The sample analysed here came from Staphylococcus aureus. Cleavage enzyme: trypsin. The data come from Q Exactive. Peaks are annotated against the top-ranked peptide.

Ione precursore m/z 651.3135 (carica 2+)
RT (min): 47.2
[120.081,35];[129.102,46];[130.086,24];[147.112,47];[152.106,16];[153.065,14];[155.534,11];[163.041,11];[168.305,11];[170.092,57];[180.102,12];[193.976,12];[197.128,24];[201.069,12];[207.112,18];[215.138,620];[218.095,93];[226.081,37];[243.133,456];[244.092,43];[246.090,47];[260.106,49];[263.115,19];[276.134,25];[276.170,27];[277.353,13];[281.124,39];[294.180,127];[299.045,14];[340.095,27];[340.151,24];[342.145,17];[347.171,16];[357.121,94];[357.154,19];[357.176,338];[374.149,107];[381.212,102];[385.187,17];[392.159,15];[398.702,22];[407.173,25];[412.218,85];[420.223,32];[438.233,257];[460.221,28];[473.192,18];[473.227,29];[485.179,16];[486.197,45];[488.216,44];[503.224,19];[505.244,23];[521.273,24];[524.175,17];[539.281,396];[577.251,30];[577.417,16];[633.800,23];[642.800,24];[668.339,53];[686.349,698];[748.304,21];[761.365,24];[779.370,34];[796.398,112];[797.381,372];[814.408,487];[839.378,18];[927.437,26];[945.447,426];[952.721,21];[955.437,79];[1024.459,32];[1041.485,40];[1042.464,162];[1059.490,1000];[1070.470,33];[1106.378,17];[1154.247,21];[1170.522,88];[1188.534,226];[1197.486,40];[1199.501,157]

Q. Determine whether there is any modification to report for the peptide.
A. No modification to report.

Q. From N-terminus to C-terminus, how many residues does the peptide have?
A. 11 amino acid residues.

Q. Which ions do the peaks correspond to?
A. 147.11: y1 | 294.18: y2 | 381.21: y3 | 438.23: y4 | 539.28: y5 | 686.35: y6 | 814.41: y7 | 945.45: y8 | 473.23: y8++ | 1059.49: y9 | 1188.53: y10 | 243.13: b2 | 357.18: b3 | 488.22: b4 | 129.10: y1-H2O | 130.09: y1-NH3 | 276.17: y2-H2O | 420.22: y4-H2O | 521.27: y5-H2O | 668.34: y6-H2O | 796.40: y7-H2O | 797.38: y7-NH3 | 398.70: y7-H2O++ | 927.44: y8-H2O | 1041.49: y9-H2O | 1042.46: y9-NH3 | 1170.52: y10-H2O | 340.15: b3-NH3 | 215.14: a2 | 460.22: a4 | 642.80: precursor-NH3++ | 218.10: NM-CO internal | 226.08: EN-H2O internal | 244.09: EN internal | 246.09: NM internal | 260.11: MQ internal | 276.13: QF internal | 374.15: NMQ internal | 407.17: MQF internal | 120.08: immonium F

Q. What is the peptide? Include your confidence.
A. LENMQFTGSFK
Confidence: secure

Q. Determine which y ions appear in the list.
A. y1, y2, y3, y4, y5, y6, y7, y8, y9 and y10.

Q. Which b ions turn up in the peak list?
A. b2, b3 and b4.